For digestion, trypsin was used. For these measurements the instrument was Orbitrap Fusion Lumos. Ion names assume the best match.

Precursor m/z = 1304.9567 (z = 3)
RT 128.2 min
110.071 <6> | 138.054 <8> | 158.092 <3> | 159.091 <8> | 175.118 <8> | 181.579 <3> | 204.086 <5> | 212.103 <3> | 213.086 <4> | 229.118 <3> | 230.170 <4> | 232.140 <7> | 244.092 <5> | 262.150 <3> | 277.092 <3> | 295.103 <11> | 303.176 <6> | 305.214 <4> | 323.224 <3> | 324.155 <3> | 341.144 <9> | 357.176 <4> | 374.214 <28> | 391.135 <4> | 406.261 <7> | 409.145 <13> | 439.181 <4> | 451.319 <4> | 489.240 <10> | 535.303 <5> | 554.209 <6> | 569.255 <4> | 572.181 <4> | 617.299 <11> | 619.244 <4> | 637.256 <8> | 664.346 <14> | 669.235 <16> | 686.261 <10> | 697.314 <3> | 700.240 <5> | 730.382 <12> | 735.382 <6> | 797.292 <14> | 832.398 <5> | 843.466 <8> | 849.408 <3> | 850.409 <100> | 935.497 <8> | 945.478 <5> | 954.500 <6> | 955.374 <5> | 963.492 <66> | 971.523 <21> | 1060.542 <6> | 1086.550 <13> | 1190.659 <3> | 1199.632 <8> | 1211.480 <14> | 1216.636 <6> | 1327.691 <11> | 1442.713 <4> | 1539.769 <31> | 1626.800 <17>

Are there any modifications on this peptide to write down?
Yes, this peptide has a TMTpro tag on the N-terminus.

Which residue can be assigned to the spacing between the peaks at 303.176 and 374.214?
Gap 71.038: alanine (A), residue mass 71.037.

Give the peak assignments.
y1 +R = 175.118; y2 +G = 232.140; y3 +A = 303.176; y4 +A = 374.214; y5 +D = 489.240; y6 +Q = 617.299; y7 +L = 730.382; y8 +L = 843.466; y9 +Q = 971.523; y10 +D = 1086.550; y11 +L = 1199.632; y12 +Q = 1327.691; y13 +D = 1442.713; y14 +P = 1539.769; y15 +S = 1626.800; b1 +[+304.2071]-T = 406.261; b2 +E = 535.303; b3 +E = 664.346; b4 +A = 735.382; b5 +D = 850.409; b6 +L = 963.492; b7 +P = 1060.542; y1-17 = 158.092; y9-17 = 954.500; b5-18 = 832.398; b6-18 = 945.478; a6 = 935.497; PD internal = 213.086; DL internal = 229.118; DQ internal = 244.092; PPE internal = 324.155; PDQ internal = 341.144; DQL internal = 357.176; PPED internal = 439.181; PPEDD internal = 554.209; PDQLD internal = 569.255; PEDDD internal = 572.181; PPEDDD internal = 669.235; PDQLDQ internal = 697.314; PEDDDQ internal = 700.240; imm. W = 159.091; tag ion = 305.214

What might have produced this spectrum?
1. [+304.2071]-TEEADLPPEDDDQWLDLSPDQLDQLLQDAAGR - 0.99